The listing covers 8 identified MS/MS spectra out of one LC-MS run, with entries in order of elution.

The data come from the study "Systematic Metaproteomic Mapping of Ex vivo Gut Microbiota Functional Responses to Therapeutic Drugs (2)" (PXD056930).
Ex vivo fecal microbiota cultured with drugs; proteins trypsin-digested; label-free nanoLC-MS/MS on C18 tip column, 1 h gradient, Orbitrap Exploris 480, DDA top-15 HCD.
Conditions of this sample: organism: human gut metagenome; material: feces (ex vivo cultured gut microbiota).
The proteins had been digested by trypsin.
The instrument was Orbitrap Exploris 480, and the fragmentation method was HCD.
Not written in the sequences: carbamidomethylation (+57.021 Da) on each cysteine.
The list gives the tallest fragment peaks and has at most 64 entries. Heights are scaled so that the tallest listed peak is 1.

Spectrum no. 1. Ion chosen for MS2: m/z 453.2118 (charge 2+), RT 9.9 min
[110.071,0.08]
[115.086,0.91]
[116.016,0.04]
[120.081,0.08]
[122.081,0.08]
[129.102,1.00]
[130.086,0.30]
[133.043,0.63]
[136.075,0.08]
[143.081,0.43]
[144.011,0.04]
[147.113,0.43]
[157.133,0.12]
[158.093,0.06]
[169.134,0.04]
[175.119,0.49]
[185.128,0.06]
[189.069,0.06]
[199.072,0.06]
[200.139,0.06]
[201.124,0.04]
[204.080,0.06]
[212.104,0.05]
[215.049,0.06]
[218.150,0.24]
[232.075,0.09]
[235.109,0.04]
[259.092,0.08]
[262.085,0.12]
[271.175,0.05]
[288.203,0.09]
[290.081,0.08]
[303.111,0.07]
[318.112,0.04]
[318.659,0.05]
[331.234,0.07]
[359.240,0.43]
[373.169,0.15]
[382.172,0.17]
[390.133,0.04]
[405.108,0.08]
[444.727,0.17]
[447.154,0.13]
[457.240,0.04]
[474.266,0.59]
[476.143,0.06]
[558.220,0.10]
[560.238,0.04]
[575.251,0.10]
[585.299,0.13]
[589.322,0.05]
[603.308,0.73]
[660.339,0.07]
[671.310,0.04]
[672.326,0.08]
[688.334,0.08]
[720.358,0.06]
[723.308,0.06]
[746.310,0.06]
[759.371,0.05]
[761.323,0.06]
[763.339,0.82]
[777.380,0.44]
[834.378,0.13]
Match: AACEDAIR
Probability: 0.99
Next best: n/a
Formula: C35H60N12O14S; Error: +2.0 ppm; Explained intensity: 59%; Order not shown by the fragments: none
Fragment annotation: y1 (175.119); y2 (288.203); y3 (359.240); y4 (474.266); y5 (603.308); y6 (763.339); y6²⁺ (382.172); y7 (834.378); b2 (143.081); b3 (303.111); y1-NH3 (158.093); y2-NH3 (271.175); y4-NH3 (457.240); y5-H2O (585.299); y6-NH3 (746.310); y6-H2O²⁺ (373.169); a2 (115.086); AI-CO internal (157.133); AI internal (185.128); AC-CO internal (204.080); AC internal (232.075); CE-CO internal (262.085); CE internal (290.081); CED internal (405.108); ACED internal (476.143); imm C(cam) (133.043)
Likely co-fragmented peptide: KGMEEIAK (2+, m/z 453.24): y1 (147.113); y2 (218.150); y3 (331.234); b5 (575.251); y5 (589.322); b6 (688.334); y6 (720.358); b7 (759.371); y7 (777.380)

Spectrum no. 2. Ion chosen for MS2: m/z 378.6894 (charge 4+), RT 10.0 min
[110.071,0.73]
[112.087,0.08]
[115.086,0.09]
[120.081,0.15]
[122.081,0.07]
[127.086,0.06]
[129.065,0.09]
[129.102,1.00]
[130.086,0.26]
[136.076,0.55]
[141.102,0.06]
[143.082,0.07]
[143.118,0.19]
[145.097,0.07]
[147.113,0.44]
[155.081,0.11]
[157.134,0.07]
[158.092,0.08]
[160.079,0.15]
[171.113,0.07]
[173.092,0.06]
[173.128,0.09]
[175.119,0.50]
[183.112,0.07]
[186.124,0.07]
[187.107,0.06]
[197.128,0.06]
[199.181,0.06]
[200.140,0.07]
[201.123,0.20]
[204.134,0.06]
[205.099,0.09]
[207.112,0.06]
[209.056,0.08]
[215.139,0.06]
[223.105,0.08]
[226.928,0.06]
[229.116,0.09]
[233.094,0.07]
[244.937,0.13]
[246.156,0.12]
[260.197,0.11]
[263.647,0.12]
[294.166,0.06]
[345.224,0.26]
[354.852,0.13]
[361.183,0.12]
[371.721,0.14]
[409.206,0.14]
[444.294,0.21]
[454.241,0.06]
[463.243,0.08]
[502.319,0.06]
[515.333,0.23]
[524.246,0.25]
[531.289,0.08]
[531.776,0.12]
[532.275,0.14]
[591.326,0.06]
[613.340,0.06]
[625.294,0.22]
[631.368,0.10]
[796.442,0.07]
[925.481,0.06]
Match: NTAYHESGHAVVAR
Probability: 0.99
Next best: n/a
Formula: C64H98N22O21; Error: +0.5 ppm; Explained intensity: 38%; Order not shown by the fragments: N1-A3, S7-H9
Fragment annotation: y1 (175.119); y2 (246.156); y3 (345.224); y4 (444.294); y5 (515.333); y8 (796.442); y9 (925.481); y9²⁺ (463.243); y10²⁺ (531.776); y10³⁺ (354.852); y11³⁺ (409.206); y1-NH3 (158.092); y9-H2O²⁺ (454.241); imm H (110.071); imm R-NH3 (112.087); imm Y (136.076); y10²⁺ iso1 (532.275)

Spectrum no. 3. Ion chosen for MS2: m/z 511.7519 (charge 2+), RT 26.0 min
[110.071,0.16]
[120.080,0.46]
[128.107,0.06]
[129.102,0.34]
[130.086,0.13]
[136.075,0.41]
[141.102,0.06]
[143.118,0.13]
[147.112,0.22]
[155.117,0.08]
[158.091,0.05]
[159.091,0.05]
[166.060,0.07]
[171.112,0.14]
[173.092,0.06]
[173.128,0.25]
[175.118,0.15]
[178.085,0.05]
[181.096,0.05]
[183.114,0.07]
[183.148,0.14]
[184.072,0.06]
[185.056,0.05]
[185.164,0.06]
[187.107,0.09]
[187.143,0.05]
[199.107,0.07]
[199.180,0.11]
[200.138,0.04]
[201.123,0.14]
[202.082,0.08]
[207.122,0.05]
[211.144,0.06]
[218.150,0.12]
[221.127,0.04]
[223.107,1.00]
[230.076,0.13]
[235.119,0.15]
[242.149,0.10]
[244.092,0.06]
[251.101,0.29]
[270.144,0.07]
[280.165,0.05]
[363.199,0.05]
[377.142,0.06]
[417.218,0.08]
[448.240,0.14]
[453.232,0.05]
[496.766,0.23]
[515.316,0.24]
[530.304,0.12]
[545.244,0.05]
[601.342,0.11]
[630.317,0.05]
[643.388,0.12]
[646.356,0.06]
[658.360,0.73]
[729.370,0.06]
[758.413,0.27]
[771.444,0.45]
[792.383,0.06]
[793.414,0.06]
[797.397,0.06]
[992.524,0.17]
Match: NDFMPTVAK
Probability: 0.99
Next best: n/a
Formula: C45H71N11O14S; Error: -1.0 ppm; Explained intensity: 23%; Order not shown by the fragments: N1-D2, P5-V7
Fragment annotation: y1 (147.112); y2 (218.150); y5 (515.316); y6 (646.356); y7 (793.414); b2 (230.076); b3 (377.142); y1-H2O (129.102); y1-NH3 (130.086); y2-H2O (200.138); y2-NH3 (201.123); a2 (202.082); imm F (120.080)

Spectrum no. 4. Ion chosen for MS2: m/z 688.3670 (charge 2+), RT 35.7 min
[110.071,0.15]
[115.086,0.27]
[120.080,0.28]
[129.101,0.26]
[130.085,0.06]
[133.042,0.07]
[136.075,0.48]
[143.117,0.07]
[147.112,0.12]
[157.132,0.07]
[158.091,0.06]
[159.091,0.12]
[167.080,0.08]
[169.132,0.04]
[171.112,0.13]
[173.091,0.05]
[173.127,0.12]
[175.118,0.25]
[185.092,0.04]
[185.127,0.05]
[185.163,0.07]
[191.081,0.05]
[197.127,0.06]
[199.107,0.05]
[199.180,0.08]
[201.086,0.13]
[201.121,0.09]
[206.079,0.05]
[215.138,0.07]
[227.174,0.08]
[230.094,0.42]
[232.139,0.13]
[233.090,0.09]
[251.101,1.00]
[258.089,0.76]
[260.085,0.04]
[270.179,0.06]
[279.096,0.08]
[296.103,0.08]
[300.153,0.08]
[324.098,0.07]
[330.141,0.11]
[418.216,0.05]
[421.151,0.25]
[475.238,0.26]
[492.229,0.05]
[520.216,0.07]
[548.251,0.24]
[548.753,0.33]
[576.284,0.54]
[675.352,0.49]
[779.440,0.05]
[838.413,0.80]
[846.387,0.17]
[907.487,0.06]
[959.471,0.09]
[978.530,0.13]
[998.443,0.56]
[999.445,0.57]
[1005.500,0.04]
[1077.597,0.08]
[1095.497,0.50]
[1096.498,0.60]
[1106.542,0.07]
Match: VAVFLGAADEVER
Probability: 0.90
Next best: n/a
Formula: C61H98N16O20; Error: +3.7 ppm; Explained intensity: 9%; Order not shown by the fragments: V1-A2, G6-E12
Fragment annotation: y1 (175.118); y8 (846.387); y9 (959.471); y10 (1106.542); b2 (171.112); b3 (270.179); y1-NH3 (158.091); a2 (143.117); imm F (120.080)
Likely co-fragmented peptide: DYPCYVTGWGR (2+, m/z 687.30): y2 (232.139); b2 (279.096); y3 (418.216); y4 (475.238); y5 (576.284); y6 (675.352); y7 (838.413); y8 (998.443); y9 (1095.497)

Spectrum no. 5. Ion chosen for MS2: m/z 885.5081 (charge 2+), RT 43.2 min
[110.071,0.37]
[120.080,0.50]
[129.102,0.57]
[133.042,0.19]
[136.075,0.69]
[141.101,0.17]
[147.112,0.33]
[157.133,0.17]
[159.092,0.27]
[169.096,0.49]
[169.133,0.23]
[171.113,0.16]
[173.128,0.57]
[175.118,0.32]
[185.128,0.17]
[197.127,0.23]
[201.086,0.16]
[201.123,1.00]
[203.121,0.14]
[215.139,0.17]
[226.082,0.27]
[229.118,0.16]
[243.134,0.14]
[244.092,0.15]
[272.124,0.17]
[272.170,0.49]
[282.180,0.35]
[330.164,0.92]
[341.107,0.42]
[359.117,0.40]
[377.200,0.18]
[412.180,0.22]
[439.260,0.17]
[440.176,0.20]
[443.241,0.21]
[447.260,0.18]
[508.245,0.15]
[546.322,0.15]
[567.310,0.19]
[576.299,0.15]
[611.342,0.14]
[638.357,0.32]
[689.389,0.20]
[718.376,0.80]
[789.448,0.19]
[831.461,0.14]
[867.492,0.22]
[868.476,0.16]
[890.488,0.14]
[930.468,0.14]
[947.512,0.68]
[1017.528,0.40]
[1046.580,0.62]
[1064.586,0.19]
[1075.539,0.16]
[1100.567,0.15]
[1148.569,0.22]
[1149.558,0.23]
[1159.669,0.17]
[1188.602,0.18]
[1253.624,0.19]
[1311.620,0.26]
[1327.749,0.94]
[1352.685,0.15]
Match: SLELPAIVGTGSVTAQVK
Probability: 0.99
Next best: n/a
Formula: C78H136N20O26; Error: +4.6 ppm; Explained intensity: 35%; Order not shown by the fragments: S1-L2, P5-A6, G11-V13, T14-V17
Fragment annotation: y1 (147.112); y5 (546.322); y8 (789.448); y9 (890.488); y10 (947.512); y11 (1046.580); y12 (1159.669); y14 (1327.749); b2 (201.123); b3 (330.164); b6 (611.342); y1-H2O (129.102); a2 (173.128); LPA internal (282.180)
Likely co-fragmented peptide: ENDVYMGEIPLMTEK (2+, m/z 884.91): b2 (244.092); b3 (359.117); y3 (377.200); y4 (508.245); y6 (718.376); y7 (831.461); y9 (1017.528); y10 (1148.569); y11 (1311.620)

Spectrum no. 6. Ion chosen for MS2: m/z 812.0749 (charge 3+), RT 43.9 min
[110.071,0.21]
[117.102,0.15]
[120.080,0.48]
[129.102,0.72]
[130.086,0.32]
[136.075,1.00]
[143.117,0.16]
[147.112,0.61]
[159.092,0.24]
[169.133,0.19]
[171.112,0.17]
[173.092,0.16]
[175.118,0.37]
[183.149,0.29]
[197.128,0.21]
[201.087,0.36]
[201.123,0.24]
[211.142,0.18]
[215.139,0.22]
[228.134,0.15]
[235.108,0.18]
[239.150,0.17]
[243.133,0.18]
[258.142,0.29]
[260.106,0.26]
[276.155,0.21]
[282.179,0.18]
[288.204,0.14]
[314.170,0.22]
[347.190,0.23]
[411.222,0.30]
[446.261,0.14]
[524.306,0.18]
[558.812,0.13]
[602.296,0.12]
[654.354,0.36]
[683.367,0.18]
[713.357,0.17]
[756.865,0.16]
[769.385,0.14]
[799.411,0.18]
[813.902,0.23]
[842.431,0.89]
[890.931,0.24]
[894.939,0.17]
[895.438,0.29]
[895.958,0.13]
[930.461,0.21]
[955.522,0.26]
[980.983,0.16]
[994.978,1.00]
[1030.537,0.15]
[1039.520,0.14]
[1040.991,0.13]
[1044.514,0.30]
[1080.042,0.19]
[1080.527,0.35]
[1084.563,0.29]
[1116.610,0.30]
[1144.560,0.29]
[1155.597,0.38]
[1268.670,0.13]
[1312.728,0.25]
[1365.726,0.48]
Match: VRVPSDDREELESIYAEVAEK
Probability: 0.99
Next best: n/a
Formula: C104H168N28O39; Error: +0.2 ppm; Explained intensity: 44%; Order not shown by the fragments: V1-D6, R8-E12, I14-Y15
Fragment annotation: y1 (147.112); y2 (276.155); y3 (347.190); y4 (446.261); y15²⁺ (890.931); b6 (654.354); b7 (769.385); b12²⁺ (713.357); b13²⁺ (756.865); b15²⁺ (894.939); b16²⁺ (930.461); b17²⁺ (994.978); b18²⁺ (1044.514); b19²⁺ (1080.042); b20²⁺ (1144.560); y1-H2O (129.102); y1-NH3 (130.086); y2-H2O (258.142); b2-NH3 (239.150); b2-NH3²⁺ (120.080); imm Y (136.075); b15²⁺ iso1 (895.438)

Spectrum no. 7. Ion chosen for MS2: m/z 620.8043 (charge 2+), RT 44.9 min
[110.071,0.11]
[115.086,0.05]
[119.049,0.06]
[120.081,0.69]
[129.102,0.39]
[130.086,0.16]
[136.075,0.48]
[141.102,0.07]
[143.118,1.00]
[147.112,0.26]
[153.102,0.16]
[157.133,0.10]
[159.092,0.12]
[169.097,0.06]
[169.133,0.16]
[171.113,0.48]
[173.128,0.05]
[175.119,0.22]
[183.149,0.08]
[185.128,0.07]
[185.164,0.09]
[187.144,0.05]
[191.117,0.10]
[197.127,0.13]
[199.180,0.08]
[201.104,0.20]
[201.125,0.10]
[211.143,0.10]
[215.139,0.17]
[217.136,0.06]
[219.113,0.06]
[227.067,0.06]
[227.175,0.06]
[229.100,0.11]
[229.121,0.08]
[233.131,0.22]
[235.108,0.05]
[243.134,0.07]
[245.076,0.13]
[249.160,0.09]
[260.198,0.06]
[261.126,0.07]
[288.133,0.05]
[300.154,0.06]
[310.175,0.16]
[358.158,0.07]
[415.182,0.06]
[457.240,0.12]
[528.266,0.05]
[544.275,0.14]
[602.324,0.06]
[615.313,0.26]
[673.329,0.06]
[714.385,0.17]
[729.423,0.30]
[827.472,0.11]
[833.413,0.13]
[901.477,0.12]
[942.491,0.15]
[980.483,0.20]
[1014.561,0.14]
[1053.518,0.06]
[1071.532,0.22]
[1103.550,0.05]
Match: M[+15.9949]LFTEEWLR
Probability: 0.90
Next best: n/a
Formula: C57H85N13O16S; Error: -1.4 ppm; Explained intensity: 18%; Order not shown by the fragments: M1-L2, T4-L8
Fragment annotation: y1 (175.119); y6 (833.413); y7 (980.483); b2 (261.126); b2-CH4SO (197.127); a2 (233.131); imm F (120.081); imm W (159.092)
Likely co-fragmented peptide: AVEDLVASFYK (2+, m/z 621.32): y1 (147.112); b2 (171.113); b3 (300.154); y2 (310.175); b4 (415.182); b5 (528.266); y4 (544.275); y5 (615.313); y6 (714.385); y8 (942.491); y9 (1071.532)

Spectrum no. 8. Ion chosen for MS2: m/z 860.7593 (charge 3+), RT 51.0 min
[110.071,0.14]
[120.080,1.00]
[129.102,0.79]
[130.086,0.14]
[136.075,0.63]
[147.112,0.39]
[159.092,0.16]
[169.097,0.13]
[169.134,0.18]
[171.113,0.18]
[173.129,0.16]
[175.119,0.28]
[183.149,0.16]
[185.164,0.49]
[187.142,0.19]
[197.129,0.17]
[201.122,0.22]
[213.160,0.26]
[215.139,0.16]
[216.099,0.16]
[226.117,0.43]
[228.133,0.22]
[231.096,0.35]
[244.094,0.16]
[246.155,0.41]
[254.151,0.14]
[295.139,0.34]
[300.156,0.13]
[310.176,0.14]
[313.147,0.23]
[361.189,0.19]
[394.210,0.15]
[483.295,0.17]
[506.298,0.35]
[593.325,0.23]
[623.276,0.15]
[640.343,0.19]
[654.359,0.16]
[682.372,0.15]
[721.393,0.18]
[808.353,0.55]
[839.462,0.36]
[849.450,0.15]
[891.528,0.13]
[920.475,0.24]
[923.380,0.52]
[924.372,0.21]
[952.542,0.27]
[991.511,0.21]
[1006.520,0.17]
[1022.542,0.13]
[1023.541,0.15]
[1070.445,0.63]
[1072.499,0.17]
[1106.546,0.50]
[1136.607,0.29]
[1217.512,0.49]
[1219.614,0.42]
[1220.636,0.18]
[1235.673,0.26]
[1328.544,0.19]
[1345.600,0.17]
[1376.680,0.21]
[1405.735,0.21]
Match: LPGVKPEGLMGGVQFFDGQFDDAR
Probability: 0.90
Next best: n/a
Formula: C116H174N30O35S; Error: +3.2 ppm; Explained intensity: 32%; Order not shown by the fragments: L1-L9, M10-G12, G18-Q19, F20-D22
Fragment annotation: y1 (175.119); y2 (246.155); y5 (623.276); y7 (808.353); y8 (923.380); y9 (1070.445); y10 (1217.512); b9 (891.528); b12 (1136.607); b13 (1235.673); b14²⁺ (682.372); y11-NH3 (1328.544); a2 (183.149); PGV internal (254.151); EGL internal (300.156); imm F (120.080)